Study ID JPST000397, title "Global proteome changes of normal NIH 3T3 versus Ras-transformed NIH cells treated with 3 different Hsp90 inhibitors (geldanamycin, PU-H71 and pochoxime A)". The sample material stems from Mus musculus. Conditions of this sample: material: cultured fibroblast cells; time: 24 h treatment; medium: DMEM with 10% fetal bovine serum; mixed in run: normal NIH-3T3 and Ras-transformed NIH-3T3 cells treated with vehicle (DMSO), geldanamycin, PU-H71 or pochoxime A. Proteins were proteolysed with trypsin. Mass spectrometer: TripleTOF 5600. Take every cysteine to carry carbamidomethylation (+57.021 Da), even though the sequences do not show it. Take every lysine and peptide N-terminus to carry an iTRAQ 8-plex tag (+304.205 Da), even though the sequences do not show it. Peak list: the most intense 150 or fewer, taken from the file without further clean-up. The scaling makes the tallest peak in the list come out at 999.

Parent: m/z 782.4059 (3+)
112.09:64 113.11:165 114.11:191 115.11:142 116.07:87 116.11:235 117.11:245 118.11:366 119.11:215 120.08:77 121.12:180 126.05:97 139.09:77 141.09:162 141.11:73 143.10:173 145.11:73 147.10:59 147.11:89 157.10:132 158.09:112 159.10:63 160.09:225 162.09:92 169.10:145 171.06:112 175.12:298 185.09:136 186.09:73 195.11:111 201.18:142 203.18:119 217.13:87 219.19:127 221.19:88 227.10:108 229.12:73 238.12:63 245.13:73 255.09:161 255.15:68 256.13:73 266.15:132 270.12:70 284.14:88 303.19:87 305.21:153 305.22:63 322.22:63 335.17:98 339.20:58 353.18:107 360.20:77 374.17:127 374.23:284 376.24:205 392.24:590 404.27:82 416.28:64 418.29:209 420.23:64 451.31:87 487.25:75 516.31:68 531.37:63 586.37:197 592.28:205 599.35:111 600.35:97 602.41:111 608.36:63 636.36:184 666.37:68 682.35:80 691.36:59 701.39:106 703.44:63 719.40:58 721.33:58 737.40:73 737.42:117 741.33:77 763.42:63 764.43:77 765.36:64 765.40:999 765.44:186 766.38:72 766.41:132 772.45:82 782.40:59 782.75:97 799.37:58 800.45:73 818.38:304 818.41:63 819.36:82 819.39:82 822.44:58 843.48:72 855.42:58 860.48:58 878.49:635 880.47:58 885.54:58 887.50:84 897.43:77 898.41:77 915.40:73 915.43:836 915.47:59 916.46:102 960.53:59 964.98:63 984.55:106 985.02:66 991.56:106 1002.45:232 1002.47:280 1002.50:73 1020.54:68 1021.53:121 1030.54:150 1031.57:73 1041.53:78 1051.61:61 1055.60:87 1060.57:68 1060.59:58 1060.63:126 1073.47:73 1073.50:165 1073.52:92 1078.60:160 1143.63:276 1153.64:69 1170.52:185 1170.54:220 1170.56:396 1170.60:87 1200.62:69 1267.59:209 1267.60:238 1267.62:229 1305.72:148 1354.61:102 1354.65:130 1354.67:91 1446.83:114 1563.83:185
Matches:
- SPFEIISPPASPPEMTGQR | almost certain
Modified residues: only the fixed ones
Error: -3.5 ppm
Intensity explained: 43%
Bond coverage: 15 of 18
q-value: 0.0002
Protein: Microtubule-associated protein 1A (Map1a, Q9QYR6)
What each peak is: b4 765.40, y8 915.43, b5 878.49, b1 392.24, y11 1170.56, reporter ion 118.11, y7 818.38, y1 175.12, y9 1002.47, reporter ion 117.11, y12 1267.60, reporter ion 116.11, reporter ion 119.11, y5 592.28, reporter ion 114.11, b3 636.36, reporter ion 121.12, reporter ion 113.11, y10 1073.50, b7 1078.60, reporter ion 115.11, b4 isotope 766.41, int PPA 266.15, y13 1354.65, int PFE 374.17, y1-NH3 158.09, int SPPA 353.18, b6 991.56, y8-H2O 897.43, y3 360.20, y8-NH3 898.41, int PFEI 487.25, immonium R-NH3 112.09, a3 608.36, y6 721.33, y16++ 855.42, b5-H2O 860.48, b7-H2O 1060.59